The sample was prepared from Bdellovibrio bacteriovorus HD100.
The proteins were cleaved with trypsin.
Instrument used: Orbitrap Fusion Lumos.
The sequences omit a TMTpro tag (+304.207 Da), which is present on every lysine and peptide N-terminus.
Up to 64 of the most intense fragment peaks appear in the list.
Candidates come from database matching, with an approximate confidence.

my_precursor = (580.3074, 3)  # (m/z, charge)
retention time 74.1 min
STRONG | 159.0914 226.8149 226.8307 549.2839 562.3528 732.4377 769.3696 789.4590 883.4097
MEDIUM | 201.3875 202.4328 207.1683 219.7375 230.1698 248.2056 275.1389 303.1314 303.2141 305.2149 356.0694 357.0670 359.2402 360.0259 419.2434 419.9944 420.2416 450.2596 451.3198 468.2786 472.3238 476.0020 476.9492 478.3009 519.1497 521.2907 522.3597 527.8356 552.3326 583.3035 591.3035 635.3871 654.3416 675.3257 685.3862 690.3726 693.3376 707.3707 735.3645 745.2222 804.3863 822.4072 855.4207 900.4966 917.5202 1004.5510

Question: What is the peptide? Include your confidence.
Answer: DEWSQGPYLALR
Estimated confidence: 0.99
Lower-ranked matches: none

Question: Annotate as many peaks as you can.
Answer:
| m/z | ion |
|---|---|
| 359.2402 | y3 |
| 472.3238 | y4 |
| 635.3871 | y5 |
| 732.4377 | y6 |
| 789.4590 | y7 |
| 917.5202 | y8 |
| 1004.5510 | y9 |
| 420.2416 | b1 |
| 549.2839 | b2 |
| 735.3645 | b3 |
| 900.4966 | y8-17 |
| 804.3863 | b4-18 |
| 521.2907 | a2 |
| 707.3707 | a3 |
| 159.0914 | imm. W |
| 305.2149 | whole tag |

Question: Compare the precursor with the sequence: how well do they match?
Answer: Error -0.4 ppm vs. calculated m/z 580.3076.

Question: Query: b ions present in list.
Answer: b1, b2 and b3.

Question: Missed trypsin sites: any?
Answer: None present.